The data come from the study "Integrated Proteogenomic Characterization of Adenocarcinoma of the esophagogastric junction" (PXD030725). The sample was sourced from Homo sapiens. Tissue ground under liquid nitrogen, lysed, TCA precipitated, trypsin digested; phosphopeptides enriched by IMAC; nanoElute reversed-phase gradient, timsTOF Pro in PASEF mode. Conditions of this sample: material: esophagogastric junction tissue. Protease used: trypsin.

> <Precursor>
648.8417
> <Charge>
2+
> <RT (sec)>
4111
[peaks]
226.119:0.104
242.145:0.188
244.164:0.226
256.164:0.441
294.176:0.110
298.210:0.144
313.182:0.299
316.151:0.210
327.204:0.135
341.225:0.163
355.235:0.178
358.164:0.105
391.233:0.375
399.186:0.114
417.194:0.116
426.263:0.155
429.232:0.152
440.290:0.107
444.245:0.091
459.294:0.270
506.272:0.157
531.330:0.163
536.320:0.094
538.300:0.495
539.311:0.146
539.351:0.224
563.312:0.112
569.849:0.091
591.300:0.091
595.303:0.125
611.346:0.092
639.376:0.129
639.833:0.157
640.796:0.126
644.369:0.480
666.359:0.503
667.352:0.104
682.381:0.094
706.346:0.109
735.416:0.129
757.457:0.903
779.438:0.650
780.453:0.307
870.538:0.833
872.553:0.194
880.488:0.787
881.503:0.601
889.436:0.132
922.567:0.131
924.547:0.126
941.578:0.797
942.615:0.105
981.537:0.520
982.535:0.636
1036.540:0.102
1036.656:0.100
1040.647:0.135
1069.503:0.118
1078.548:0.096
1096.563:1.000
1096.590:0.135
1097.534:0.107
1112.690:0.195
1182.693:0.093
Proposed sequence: SLDTTLQFPFK
Match confidence: 99%
Lower-ranked matches: nothing close
PTMs: none; Precursor mass error: -5.6 ppm; Bonds covered: 7 of 10; Protein match: Proto-oncogene vav (VAV1, P15498); Position in protein: 756-766; Taxon: Homo sapiens
Identified fragments: b3+ = 316.151 | y3+ = 391.233 | b4-H2O+ = 399.186 | b4+ = 417.194 | TTLQ internal = 444.245 | y4+ = 538.300 | parent-H2O++ = 639.833 | y5+ = 666.359 | y6+ = 779.438 | y7+ = 880.488 | y8+ = 981.537 | y8+ iso1 = 982.535 | y9-H2O+ = 1078.548 | y9+ = 1096.563
Likely co-fragmented peptide: LAAVALINAAIQK (2+, m/z 648.40): b3+ = 256.164 | b4+ = 355.235 | y4+ = 459.294 | b6+ = 539.351 | y6+ = 644.369 | y7+ = 757.457 | y8+ = 870.538 | y9+ = 941.578 | y10+ = 1040.647